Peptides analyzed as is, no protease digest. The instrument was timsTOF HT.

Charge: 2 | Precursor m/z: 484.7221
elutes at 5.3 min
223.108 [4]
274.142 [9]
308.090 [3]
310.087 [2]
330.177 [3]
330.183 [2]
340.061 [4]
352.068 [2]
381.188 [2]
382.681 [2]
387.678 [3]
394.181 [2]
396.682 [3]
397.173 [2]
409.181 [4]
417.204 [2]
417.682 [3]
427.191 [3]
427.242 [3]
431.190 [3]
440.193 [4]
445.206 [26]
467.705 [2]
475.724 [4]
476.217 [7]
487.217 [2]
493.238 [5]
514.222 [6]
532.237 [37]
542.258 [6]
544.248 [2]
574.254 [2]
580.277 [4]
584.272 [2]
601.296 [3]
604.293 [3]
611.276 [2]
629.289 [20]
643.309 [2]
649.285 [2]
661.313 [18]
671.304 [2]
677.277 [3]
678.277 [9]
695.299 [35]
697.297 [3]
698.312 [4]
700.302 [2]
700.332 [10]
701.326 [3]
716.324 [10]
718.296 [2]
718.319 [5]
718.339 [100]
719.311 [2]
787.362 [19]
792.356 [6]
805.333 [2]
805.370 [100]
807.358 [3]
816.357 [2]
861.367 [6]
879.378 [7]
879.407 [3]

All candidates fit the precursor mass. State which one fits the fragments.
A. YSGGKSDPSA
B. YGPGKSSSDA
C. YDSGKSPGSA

Answer: A
The counts of b and y ions that match are 12 for A, 4 for B and 5 for C.

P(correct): 0.99
Peak assignments: a2 (223.108), y3 (274.142), SGGK internal (330.177), b8-18^2 (387.678), y9-18^2 (394.181), b8^2 (396.682), b9-18^2 (431.190), b9^2 (440.193), parent-18^2 (475.724), b5-17 (476.217), b5 (493.238), b6 (580.277), y6 (604.293), y7-18 (643.309), y7 (661.313), b7-18 (677.277), b7-17 (678.277), b7 (695.299), y8-18 (700.332), y8 (718.339), y9-18 (787.362), b8 (792.356), y9 (805.370), b9-18 (861.367), b9 (879.378)